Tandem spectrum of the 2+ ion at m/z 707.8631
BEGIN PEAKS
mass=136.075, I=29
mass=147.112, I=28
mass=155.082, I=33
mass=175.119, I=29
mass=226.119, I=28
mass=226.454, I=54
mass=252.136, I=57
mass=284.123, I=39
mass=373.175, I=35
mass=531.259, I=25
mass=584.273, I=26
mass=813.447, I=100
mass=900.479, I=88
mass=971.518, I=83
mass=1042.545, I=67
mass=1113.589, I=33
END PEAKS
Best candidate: ATEAAASPLGEIER, 90%
Precursor error: +1.2 ppm
Bond coverage: 6 of 13
Order not shown by the fragments: A1-E3, P8-E13
Fragment annotation: y1+ = 175.119 | y7+ = 813.447 | y8+ = 900.479 | y9+ = 971.518 | y10+ = 1042.545 | y11+ = 1113.589 | b4+ = 373.175 | b2-H2O+ = 155.082 | b3-H2O+ = 284.123 | b7-H2O+ = 584.273

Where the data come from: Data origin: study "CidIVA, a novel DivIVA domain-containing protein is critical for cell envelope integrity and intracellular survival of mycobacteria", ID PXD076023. The peptides result from digestion with trypsin. Which instrument and fragmentation? orbitrap and HCD.